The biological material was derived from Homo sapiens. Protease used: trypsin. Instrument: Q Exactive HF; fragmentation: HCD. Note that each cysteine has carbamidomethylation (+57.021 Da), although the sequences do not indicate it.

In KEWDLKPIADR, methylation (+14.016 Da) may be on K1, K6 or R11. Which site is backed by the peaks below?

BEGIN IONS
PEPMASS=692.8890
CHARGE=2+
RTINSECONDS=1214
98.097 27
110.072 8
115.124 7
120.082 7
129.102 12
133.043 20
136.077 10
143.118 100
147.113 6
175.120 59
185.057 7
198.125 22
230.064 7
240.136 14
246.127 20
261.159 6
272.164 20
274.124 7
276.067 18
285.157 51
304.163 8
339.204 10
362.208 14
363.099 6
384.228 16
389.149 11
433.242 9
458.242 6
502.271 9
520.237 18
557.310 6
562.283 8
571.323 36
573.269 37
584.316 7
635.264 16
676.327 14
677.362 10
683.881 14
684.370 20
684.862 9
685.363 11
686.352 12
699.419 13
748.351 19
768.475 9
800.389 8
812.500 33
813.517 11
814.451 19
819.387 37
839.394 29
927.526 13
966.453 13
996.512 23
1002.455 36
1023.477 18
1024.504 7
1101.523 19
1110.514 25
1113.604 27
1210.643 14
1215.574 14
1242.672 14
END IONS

The site is K1: K(me)EWDLKPIADR. K1 fits b4 at 573.269, y7 at 812.500 and y9 at 1113.604; the alternative, K6, fails to. K1 accounts for y1 at 175.120, y5 at 571.323 and b4 at 573.269, which R11 cannot do.

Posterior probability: 90%
What each peak is:
mz,ion
115.124,a1
175.120,y1
272.164,b2
458.242,b3
557.310,y9(2+)
571.323,y5
573.269,b4
683.881,precursor-H2O(2+)
684.370,precursor-NH3(2+)
686.352,b5
699.419,y6
812.500,y7
814.451,b6
927.526,y8
1113.604,y9
1210.643,b10
1242.672,y10